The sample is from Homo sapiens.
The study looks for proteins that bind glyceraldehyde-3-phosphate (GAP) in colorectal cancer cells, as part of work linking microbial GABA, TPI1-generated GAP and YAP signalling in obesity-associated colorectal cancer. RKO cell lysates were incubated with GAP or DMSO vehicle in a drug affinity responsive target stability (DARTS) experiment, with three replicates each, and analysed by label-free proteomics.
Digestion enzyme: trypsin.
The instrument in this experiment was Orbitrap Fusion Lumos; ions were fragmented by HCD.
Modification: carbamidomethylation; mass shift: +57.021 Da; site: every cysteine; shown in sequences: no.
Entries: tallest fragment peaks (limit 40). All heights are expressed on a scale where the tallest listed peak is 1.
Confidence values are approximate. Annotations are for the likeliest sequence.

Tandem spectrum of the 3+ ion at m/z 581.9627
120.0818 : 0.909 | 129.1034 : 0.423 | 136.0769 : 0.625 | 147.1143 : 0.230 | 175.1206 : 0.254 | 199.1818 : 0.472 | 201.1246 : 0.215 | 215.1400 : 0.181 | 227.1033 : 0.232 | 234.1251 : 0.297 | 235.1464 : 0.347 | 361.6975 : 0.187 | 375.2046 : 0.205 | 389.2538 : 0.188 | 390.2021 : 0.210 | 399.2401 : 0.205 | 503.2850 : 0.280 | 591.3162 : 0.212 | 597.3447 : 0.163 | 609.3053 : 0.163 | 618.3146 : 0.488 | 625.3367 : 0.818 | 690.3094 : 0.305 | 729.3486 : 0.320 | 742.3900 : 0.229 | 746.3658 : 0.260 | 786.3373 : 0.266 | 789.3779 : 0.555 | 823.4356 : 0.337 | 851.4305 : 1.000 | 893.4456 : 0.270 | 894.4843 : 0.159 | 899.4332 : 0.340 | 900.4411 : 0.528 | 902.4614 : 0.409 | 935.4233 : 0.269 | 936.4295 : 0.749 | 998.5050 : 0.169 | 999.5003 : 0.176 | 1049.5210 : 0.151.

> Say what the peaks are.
{"120.08": "Imm-F", "129.10": "y1-H2O", "147.11": "y1", "215.14": "a2", "227.10": "int(PE)", "361.70": "b6 2+", "390.20": "y3", "399.24": "b3", "503.29": "y4", "597.34": "a5", "618.31": "y5", "625.34": "b5", "729.35": "y6-NH3", "823.44": "a7", "851.43": "b7", "893.45": "y7", "998.51": "b8", "999.50": "b8 iso1"}

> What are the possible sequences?
IERPEPEFQDLNEK - 99%

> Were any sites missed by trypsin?
None were missed.

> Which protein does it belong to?
Programmed cell death protein 10 (PDCD10, Q9BUL8), residues 93 to 106.

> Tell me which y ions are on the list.
y1, y3, y4, y5 and y7.